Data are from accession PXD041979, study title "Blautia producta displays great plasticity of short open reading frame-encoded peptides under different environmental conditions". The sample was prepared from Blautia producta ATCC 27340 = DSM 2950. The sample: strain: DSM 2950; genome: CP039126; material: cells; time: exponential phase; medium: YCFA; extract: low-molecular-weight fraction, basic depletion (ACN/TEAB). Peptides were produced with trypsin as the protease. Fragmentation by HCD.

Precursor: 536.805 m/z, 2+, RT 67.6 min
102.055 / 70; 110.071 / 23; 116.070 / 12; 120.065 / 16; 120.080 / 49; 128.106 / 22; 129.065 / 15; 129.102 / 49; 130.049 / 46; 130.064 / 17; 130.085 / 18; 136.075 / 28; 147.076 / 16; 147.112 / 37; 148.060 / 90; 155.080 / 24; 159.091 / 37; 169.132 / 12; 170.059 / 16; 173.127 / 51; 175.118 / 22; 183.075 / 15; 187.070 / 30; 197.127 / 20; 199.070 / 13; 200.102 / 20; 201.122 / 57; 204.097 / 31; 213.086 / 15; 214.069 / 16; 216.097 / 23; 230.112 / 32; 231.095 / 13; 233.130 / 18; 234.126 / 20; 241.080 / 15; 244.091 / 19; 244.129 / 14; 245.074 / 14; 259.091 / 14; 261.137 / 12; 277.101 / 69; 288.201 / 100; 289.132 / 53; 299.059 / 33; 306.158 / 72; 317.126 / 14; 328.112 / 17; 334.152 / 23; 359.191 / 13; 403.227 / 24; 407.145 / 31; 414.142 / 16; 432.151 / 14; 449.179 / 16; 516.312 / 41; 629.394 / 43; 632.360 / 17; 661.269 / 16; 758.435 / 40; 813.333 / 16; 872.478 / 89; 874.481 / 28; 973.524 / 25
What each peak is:
288.201  y2+
872.478  y7+
102.055  Imm-E
201.122  b2+
173.127  a2+
629.394  y5+
516.312  y4+
758.435  y6+
973.524  y8+
403.227  y3+
175.118  y1+
Possible identities:
  VTNELIDLR, very high
Modified residues: none; Monoisotopic mass: 1071.5924 Da; Explained intensity: 30%; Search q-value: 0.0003; Protein match: Phage major capsid protein (GXM18_27440, A0ABX6JF98); Protein positions: 70-78; Taxon: Blautia producta; Precursor neutral mass: 1071.595 Da; Stretches of unproven order: none